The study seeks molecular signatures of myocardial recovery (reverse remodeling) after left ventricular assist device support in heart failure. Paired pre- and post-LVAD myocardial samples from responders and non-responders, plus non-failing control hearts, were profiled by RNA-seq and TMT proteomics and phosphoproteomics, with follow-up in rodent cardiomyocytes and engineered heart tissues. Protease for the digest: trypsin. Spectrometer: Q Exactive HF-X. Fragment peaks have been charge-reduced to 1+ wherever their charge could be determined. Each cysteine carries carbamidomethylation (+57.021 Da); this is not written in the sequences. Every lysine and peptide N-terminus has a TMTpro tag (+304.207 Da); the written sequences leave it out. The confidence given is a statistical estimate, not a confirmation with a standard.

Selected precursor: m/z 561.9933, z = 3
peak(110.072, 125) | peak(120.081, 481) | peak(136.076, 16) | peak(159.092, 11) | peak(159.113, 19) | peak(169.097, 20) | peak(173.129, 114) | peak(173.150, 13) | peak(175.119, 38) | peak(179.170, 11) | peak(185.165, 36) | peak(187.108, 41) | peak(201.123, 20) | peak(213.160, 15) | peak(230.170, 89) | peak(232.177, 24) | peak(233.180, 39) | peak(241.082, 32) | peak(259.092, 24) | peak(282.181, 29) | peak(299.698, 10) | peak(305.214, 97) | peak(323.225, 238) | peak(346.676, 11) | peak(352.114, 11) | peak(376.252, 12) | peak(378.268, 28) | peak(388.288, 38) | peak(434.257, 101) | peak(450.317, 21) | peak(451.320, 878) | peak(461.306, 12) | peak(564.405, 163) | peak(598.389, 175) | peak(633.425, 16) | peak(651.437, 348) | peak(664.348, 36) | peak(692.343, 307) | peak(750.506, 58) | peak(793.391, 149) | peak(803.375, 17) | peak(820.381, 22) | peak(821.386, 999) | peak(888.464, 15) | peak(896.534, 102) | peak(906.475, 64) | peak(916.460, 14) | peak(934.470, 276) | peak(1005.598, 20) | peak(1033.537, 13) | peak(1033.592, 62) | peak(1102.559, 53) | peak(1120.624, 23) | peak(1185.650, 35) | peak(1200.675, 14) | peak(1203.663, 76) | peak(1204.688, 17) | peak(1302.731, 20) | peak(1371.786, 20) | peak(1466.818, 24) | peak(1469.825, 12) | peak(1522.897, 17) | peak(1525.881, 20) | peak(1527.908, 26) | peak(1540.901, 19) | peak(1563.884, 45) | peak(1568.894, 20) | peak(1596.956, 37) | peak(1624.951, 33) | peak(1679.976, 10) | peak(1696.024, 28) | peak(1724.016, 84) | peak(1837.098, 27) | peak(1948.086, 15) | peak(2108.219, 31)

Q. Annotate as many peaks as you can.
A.
  451.320 y1 +K
  564.405 y2 +L
  651.437 y3 +S
  750.506 y4 +V
  434.257 b1 +E
  692.343 b3 +EE
  821.386 b4 +E
  934.470 b5 +L
  1033.537 b6 +V
  633.425 y3-H2O
  803.375 b4-H2O
  916.460 b5-H2O
  1102.559 b7-H2O
  664.348 a3
  793.391 a4
  906.475 a5
  159.113 VS-CO internal
  169.097 VS-H2O internal
  173.129 SL-CO internal
  185.165 LV-CO internal
  187.108 VS internal
  201.123 SL internal
  213.160 LV internal
  241.082 EE-H2O internal
  259.092 EE internal
  305.214 intact tag

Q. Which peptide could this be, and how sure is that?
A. EEEELVSLK - firm, 99%

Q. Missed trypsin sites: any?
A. The peptide contains none.

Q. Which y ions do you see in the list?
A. y1, y2, y3 and y4.

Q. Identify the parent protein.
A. Troponin T, cardiac muscle (TNNT2, P45379), residues 126 to 134.